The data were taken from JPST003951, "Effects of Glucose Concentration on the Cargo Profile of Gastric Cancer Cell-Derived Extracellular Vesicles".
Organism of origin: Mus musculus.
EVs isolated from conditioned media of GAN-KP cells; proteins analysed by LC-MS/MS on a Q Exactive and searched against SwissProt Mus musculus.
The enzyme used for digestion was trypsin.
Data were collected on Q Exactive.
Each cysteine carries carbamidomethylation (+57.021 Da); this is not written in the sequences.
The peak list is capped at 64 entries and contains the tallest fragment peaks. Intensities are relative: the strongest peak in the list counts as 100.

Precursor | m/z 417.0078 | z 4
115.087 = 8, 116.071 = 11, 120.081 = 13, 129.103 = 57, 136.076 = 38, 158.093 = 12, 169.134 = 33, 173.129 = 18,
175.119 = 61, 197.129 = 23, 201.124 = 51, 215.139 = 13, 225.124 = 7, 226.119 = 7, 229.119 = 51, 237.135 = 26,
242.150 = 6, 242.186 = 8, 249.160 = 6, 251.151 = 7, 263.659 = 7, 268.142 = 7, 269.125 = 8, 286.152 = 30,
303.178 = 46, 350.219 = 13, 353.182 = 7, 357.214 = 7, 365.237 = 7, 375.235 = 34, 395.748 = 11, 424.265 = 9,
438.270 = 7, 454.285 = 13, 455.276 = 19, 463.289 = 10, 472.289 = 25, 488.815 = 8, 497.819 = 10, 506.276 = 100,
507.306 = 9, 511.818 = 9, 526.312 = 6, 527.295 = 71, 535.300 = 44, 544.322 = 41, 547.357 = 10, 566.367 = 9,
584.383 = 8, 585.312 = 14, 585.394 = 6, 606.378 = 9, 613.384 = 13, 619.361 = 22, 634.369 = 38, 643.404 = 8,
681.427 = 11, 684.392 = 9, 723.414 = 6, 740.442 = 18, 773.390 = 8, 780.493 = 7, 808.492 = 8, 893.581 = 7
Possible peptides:
* VEIKDVKLPVQLQR, probability 99%
Modifications: none | Formula: C75H133N21O21 | Theoretical neutral mass: 1663.9985 Da | Error: +2.2 ppm | Bonds covered: 7 of 13 | Protein match: Stomatin (Stom, P54116) | Residues: 192-205 | Measured neutral mass: 1664.002 Da
Labelled peaks: y4-NH3 = 527.295, y1 = 175.119, a2 = 201.124, b2 = 229.119, y2 = 303.178, y4 = 544.322, y2-NH3 = 286.152, y6 = 740.442, b8-H2O++ = 454.285, y1-NH3 = 158.093, b8++ = 463.289, b6 = 684.392, b9++ = 511.818, int. LPVQ = 438.270, int. IKD = 357.214, y6-NH3 = 723.414, y4-H2O = 526.312